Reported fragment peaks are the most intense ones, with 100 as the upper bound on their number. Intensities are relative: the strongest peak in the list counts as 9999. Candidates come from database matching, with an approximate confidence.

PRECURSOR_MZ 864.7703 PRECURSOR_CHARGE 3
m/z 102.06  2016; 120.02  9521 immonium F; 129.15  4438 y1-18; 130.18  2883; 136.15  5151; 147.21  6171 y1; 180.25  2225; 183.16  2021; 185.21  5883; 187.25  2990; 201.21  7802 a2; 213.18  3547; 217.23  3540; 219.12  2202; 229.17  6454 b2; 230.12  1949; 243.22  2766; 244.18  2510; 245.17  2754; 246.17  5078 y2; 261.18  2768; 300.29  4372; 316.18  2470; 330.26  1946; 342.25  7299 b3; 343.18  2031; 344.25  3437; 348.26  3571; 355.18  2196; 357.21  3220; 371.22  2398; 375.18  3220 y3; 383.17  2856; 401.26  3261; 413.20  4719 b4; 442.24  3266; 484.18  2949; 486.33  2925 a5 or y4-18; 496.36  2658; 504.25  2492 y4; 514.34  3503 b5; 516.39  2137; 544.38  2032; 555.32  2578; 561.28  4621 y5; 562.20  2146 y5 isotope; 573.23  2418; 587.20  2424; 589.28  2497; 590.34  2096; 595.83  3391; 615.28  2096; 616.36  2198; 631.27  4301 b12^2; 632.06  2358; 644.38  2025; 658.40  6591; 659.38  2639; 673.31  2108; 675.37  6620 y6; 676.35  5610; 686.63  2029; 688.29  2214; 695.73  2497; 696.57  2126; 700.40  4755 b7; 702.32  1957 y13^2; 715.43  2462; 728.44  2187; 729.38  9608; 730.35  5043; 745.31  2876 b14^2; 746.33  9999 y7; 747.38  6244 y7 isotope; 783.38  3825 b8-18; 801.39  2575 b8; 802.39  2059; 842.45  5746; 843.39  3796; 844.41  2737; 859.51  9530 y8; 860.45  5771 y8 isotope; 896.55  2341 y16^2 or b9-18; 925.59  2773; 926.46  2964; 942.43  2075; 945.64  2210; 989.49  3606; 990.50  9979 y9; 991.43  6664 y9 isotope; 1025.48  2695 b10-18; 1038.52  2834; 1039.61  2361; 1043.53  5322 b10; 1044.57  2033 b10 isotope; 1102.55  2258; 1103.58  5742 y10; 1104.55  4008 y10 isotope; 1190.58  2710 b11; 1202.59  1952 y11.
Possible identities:
1. LDIATGETIEFAEVLMIANGEEVK [confident, 99%]
Elemental formula: C114H186N26O40S
Error: -5.8 ppm
Neutral mass: 2591.289 Da
Stretches of unproven order: L1-D2, G6-E7, I9-E10

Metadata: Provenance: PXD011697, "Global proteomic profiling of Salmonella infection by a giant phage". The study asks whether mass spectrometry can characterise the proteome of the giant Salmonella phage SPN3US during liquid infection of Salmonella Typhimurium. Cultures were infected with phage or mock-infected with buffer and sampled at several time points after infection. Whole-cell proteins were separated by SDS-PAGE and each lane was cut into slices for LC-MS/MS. Recorded for this sample: organism: Salmonella enterica serovar Typhimurium; material: cells; medium: M9CA medium with glucose. For digestion, trypsin was used. Acquired on Orbitrap Fusion Lumos. Fragments were measured at unit resolution, so match them within 0.5 m/z.